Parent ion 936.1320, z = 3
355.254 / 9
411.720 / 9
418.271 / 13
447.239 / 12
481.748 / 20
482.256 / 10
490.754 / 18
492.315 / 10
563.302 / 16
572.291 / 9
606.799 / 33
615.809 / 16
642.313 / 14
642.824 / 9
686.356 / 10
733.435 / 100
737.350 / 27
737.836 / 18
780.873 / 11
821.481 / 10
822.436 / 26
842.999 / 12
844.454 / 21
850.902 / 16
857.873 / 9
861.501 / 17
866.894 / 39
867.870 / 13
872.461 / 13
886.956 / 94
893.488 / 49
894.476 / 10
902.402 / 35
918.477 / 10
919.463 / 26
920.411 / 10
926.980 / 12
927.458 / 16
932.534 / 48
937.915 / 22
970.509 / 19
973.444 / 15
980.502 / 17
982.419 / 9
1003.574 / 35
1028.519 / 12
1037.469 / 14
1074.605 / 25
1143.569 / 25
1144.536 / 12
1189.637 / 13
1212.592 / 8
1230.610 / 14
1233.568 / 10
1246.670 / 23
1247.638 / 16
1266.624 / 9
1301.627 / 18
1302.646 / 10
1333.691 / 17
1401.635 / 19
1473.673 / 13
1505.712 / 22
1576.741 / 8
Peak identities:
418.27 → y_4
733.44 → y_7
861.50 → y_8
932.53 → y_9
1003.57 → y_10
1074.61 → y_11
1189.64 → y_12
1246.67 → y_13
1333.69 → y_14
1505.71 → y_16
355.25 → b_3
492.32 → b_4
822.44 → b_8
411.72 → b_8++
447.24 → b_9++
980.50 → b_10
490.75 → b_10++
1143.57 → b_11
572.29 → b_11++
1230.61 → b_12
615.81 → b_12++
1301.63 → b_13
1473.67 → b_15
737.35 → b_15++
780.87 → b_16++
866.89 → b_18++
902.40 → b_19++
937.92 → b_20++
973.44 → b_21++
1037.47 → b_22++
844.45 → y_8-NH3
481.75 → b_10-H2O++
1212.59 → b_12-H2O
606.80 → b_12-H2O++
642.31 → b_13-H2O++
857.87 → b_18-H2O++
Putative peptide: RVVHASGDASYSAGDSGDAAAQPAFTGIK (99%)
Mods: none | Chemical formula: C119H184N36O43 | Calculated monoisotopic mass: 2805.3318 Da | Explained intensity: 62% | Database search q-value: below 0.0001 | From protein: Band 4.1-like protein 3 (EPB41L3, Q9Y2J2) | Residues: 862-890 | Stretches of unproven order: R1-V3, A5-D8, G14-D15, P23-F25, T26-K29

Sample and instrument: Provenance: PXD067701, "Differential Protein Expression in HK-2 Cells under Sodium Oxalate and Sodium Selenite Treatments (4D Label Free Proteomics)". Taxonomy: Homo sapiens. Recorded for this sample: strain: HK-2; material: cells. Peptides were produced with trypsin as the protease. Acquisition details: instrument Q Exactive, fragmentation HCD.